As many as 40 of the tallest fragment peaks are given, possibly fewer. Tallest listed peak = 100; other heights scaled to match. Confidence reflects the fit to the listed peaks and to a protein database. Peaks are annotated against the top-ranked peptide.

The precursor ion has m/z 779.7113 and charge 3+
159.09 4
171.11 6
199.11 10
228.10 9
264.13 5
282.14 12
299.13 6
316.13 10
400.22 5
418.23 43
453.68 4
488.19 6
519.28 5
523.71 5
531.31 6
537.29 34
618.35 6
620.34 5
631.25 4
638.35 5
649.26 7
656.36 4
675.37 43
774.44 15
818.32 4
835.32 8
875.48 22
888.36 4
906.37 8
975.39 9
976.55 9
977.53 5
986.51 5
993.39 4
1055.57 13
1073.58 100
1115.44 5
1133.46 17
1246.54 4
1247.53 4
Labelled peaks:
418.23: y4
531.31: y5
618.35: y6
675.37: y7
774.44: y8
875.48: y9
1073.58: y11
537.29: y11++
316.13: b2
649.26: b5
835.32: b7
906.37: b8
993.39: b9
400.22: y4-H2O
1055.57: y11-H2O
631.25: b5-H2O
888.36: b8-H2O
975.39: b9-H2O
1133.46: b11-H2O
1246.54: b12-H2O
171.11: int PT-CO
199.11: int PT
159.09: imm(W)
Candidates:
1. WETTMGEASASIPTTVGSLPSSK - 99%
Mods: none; Chemical formula: C100H161N25O37S; Mass error: -3.6 ppm; Matched intensity: 79%; Backbone bonds with an ion: 12 of 22; Protein match: Hamartin (TSC1, Q92574); Residues: 1063-1085; Neutral mass: 2336.112 Da

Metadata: Source organism: Homo sapiens. Proteins were digested with trypsin. The peptide ions were fragmented by HCD.